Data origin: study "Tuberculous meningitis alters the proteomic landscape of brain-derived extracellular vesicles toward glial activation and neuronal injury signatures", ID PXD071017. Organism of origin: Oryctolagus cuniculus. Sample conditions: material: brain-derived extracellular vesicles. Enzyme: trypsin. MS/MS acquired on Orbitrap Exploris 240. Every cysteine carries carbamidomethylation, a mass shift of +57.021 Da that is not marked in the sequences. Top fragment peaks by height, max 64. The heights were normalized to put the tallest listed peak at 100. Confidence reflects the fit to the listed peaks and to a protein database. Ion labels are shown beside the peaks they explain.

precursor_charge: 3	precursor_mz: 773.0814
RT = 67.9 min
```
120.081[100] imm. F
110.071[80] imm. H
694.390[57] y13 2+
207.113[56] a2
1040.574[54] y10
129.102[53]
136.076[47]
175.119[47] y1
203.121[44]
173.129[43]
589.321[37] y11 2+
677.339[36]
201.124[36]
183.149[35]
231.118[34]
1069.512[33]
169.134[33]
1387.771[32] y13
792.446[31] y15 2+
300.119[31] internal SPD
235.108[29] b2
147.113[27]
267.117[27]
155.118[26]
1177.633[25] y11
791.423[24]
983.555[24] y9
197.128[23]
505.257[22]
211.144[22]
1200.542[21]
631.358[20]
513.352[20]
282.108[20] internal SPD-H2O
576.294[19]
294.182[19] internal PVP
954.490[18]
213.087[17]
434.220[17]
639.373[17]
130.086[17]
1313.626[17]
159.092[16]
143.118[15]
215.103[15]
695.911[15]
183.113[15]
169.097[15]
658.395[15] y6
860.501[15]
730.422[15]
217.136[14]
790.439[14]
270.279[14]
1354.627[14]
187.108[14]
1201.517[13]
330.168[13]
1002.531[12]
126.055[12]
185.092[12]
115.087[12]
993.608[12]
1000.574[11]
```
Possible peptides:
* SFSPDSIPVPLHGPIDILAEGR	90%
Modified residues: none | Molecular formula: C105H165N27O32 | Calculated mass: 2316.2114 Da | Bond coverage: 8 of 21 | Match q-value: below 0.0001 | Species: Oryctolagus cuniculus | Neutral mass: 2316.222 Da